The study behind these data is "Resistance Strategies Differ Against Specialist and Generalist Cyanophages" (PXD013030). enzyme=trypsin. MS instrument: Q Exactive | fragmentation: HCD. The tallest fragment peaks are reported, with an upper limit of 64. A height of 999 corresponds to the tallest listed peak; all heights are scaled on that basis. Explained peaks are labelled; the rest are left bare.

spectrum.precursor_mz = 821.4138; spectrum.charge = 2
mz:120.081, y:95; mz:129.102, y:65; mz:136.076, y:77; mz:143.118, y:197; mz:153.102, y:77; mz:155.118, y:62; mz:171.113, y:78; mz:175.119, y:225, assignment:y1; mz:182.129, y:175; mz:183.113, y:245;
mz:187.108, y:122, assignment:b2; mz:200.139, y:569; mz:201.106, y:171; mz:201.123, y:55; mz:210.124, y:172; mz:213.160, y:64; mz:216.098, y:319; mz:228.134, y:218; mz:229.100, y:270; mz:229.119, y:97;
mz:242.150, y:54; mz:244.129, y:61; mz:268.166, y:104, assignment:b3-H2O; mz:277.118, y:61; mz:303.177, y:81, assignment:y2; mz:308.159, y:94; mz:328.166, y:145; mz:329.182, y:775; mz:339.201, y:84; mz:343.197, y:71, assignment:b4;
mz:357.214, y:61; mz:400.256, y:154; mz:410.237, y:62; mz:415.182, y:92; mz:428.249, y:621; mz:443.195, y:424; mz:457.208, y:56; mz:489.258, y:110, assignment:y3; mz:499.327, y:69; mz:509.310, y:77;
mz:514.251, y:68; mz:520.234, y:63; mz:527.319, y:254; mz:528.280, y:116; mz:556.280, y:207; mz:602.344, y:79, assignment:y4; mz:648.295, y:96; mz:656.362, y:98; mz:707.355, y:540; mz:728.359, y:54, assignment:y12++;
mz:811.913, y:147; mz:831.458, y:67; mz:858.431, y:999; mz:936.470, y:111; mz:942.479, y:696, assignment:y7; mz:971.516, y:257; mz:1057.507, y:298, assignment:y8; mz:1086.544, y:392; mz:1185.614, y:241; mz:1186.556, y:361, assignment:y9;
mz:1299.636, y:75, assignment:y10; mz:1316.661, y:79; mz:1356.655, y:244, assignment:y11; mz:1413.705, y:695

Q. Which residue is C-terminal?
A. The residue is arginine (R).

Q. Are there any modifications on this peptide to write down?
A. No, there is none to report.

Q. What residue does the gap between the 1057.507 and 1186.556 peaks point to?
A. Measured gap 129.049 versus residue mass 129.043: a match to glutamate (E).

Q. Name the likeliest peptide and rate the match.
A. VSVGLEDPNELWQR
Reliability: 0.99
Also possible: none close
Likely also present: QVPMVDLPLGATEDR, charge 2, m/z 820.92; its peaks: b2 228.134, y4 520.234, y6 648.295, y8 858.431, y9 971.516, y10 1086.544, y11 1185.614, y13 1413.705